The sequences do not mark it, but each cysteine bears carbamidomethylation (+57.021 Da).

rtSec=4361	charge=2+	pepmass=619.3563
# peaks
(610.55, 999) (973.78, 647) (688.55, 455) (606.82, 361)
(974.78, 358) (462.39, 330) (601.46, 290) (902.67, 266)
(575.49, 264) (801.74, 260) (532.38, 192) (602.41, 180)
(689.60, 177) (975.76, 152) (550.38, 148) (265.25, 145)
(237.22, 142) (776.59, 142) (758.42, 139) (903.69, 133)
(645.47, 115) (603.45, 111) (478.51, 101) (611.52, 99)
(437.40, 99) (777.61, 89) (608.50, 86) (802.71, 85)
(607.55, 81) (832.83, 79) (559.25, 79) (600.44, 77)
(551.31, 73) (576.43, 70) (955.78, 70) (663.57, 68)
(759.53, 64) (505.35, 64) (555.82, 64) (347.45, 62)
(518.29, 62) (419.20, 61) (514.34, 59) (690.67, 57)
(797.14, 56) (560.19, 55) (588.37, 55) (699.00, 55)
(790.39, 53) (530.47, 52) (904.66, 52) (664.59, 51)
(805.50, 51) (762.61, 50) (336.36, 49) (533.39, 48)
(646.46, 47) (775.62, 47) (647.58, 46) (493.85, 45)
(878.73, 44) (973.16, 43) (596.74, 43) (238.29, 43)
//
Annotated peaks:
| m/z | ion |
|---|---|
| 347.45 | y3 +SIK |
| 462.39 | y4 +D |
| 575.49 | y5 +L |
| 688.55 | y6 +I |
| 801.74 | y7 +L |
| 902.67 | y8 +T |
| 973.78 | y9 +A |
| 265.25 | b2 +TY |
| 336.36 | b3 +A |
| 437.40 | b4 +T |
| 550.38 | b5 +L |
| 663.57 | b6 +I |
| 776.59 | b7 +L |
| 955.78 | y9-H2O |
| 478.51 | y9-H2O 2+ |
| 532.38 | b5-H2O |
| 645.47 | b6-H2O |
| 237.22 | a2 |
| 610.55 | prec-H2O 2+ |
| 533.39 | b5-H2O M+1 |
| 576.43 | y5 M+1 |
| 646.46 | b6-H2O M+1 |
| 689.60 | y6 M+1 |
| 777.61 | b7 M+1 |
| 802.71 | y7 M+1 |
| 903.69 | y8 M+1 |
| 974.78 | y9 M+1 |
Proposed peptide: TYATLILDSIK 99%
Modifications: none | Monoisotopic mass: 1236.6966 Da | Precursor mass error: +1.2 ppm | Share of listed intensity explained: 64% | Cleavages seen: 7 of 10 | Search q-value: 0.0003 | Protein match: Sacsin (Sacs, Q9JLC8)

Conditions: Material from Mus musculus was analysed. The sample: run type: fraction series; material: brain; extract: whole proteome, in-gel tryptic digest; fraction: 1. Protein cleavage by trypsin. Fragmentation by CID; spectra measured on LTQ Orbitrap. Low-resolution MS/MS; allow 0.5 m/z on fragment masses.